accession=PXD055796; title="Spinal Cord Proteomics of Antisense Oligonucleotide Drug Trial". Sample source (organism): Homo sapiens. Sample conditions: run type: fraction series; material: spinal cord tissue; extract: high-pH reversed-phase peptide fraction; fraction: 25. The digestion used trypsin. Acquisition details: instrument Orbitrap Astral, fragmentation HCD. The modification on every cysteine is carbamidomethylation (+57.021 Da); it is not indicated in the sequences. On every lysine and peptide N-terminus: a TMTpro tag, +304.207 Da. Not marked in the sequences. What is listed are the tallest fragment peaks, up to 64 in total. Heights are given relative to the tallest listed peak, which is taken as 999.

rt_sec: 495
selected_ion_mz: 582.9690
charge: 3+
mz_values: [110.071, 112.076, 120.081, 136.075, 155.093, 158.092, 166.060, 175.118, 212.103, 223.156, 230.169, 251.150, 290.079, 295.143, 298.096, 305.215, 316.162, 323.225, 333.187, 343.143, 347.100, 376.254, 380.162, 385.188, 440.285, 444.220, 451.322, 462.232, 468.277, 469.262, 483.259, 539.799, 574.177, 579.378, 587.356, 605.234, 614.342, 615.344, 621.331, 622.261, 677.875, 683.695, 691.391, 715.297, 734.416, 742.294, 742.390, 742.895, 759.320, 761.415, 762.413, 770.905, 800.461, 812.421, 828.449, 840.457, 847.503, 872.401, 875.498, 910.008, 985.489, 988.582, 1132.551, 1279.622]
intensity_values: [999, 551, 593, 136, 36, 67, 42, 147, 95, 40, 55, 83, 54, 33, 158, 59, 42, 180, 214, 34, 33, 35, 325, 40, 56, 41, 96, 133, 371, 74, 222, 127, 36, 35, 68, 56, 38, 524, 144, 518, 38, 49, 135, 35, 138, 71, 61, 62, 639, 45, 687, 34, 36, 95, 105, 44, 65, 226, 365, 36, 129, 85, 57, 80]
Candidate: YFFLIHCEGTR
Reliability: 0.99
Elemental formula: C75[13C]7H120N18[15N]2O20S | Matched intensity: 74% | Bond coverage: 9 of 10 | Protein match: 1-acyl-sn-glycerol-3-phosphate acyltransferase delta (AGPAT4, Q9NRZ5) | Residues: 169-179 | Precursor neutral mass: 1745.885 Da | Order not shown by the fragments: G9-T10
Peaks accounted for: 110.071 (H immonium) | 120.081 (F immonium) | 136.075 (Y immonium) | 158.092 (y(1)-NH3) | 175.118 (y(1)) | 223.156 (int(IH-CO)) | 251.150 (int(IH)) | 290.079 (int(CE)) | 295.143 (int(FF)) | 298.096 (int(HC)) | 305.215 (tag ion) | 316.162 (y(3)-NH3) | 333.187 (y(3)) | 347.100 (int(CEG)) | 380.162 (y(6)++) | 440.285 (a(1)) | 444.220 (y(4)-H2O) | 462.232 (y(4)) | 468.277 (b(1)) | 587.356 (a(2)) | 605.234 (y(5)-NH3) | 615.344 (b(2)) | 622.261 (y(5)) | 734.416 (a(3)) | 742.294 (y(6)-NH3) | 759.320 (y(6)) | 762.413 (b(3)) | 847.503 (a(4)) | 872.401 (y(7)) | 875.498 (b(4)) | 985.489 (y(8)) | 988.582 (b(5)) | 1132.551 (y(9)) | 1279.622 (y(10))